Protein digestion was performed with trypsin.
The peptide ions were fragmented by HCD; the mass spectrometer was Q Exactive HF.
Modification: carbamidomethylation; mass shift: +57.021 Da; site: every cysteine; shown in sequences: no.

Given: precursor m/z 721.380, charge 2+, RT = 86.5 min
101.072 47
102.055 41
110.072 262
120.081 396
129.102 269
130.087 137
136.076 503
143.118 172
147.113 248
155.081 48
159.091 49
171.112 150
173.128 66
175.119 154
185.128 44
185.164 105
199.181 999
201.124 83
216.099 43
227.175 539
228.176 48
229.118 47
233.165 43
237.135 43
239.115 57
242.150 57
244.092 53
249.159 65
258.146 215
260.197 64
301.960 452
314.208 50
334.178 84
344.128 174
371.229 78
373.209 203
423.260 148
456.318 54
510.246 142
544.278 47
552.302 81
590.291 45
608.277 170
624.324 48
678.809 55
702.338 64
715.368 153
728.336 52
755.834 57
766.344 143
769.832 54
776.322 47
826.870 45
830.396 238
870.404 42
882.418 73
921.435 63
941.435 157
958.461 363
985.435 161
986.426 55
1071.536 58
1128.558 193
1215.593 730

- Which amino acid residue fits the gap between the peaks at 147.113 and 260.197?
  The residue matching the gap of 113.084 is leucine or isoleucine (L/I), residue mass 113.084.

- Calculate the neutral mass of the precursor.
  1440.745 Da = 2 × (m/z − 1.00728).

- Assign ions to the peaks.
  147.11 y1 | 260.20 y2 | 423.26 y3 | 552.30 y4 | 715.37 y5 | 830.40 y6 | 958.46 y7 | 1071.54 y8 | 1128.56 y9 | 1215.59 y10 | 227.18 b2 | 314.21 b3 | 371.23 b4 | 129.10 y1-H2O | 130.09 y1-NH3 | 941.44 y7-NH3 | 199.18 a2 | 143.12 int(GL-CO) | 171.11 int(GL) | 173.13 int(LS-CO) | 201.12 int(LS) | 216.10 int(QD-CO) | 242.15 int(LQ) | 244.09 int(QD) | 258.15 int(LSG) | 101.07 imm. Q | 102.06 imm. E | 136.08 imm. Y

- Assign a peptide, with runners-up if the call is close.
  LLSGLQDYEYLK
ID confidence: 99%

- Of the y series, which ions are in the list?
  y1, y2, y3, y4, y5, y6, y7, y8, y9 and y10.

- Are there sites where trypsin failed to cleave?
  Zero missed sites.

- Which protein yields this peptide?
  F27F5.22 (Q9MAJ5), residues 628 to 639; the same sequence is also encoded elsewhere (other genes: 5).

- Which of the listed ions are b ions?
  b2, b3 and b4.